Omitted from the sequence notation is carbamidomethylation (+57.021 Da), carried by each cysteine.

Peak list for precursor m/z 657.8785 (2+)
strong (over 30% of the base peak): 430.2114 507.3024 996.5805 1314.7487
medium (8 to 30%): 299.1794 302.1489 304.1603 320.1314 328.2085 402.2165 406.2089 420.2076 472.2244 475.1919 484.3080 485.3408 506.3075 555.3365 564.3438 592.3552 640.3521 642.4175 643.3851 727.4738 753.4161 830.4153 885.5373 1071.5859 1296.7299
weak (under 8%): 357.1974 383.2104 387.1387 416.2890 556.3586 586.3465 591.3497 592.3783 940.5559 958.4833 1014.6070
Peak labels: 485.3408 = y4 | 727.4738 = y6 +LE | 885.5373 = y8 +SA | 507.3024 = y9++ +Q | 592.3552 = y11++ +GL | 302.1489 = b3 +MGL | 430.2114 = b4 +Q | 830.4153 = b8 | 1071.5859 = b10 +KL | 996.5805 = y9-NH3 | 555.3365 = y10-NH3++ | 402.2165 = a4 | 1314.7487 = p
Assignment: MGLQSALEKLPK - 0.99
Elemental formula: C58H103N15O17S; Theoretical neutral mass: 1313.7377 Da; Share of listed intensity explained: 58%; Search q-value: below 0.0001; Protein's organism: Brucella abortus; Order taken from the database: G2-L3, S5-A6, L7-E8, K9-L10, P11-K12

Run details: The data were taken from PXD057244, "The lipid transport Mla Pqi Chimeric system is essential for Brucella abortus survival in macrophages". The sample analysed here came from Brucella abortus. Experimental condition: material: cell lysate; extract: Strep-tag affinity pull-down of MpcA (MagStrep XT beads). Peptides were produced with trypsin as the protease. The measurements were made on timsTOF Pro.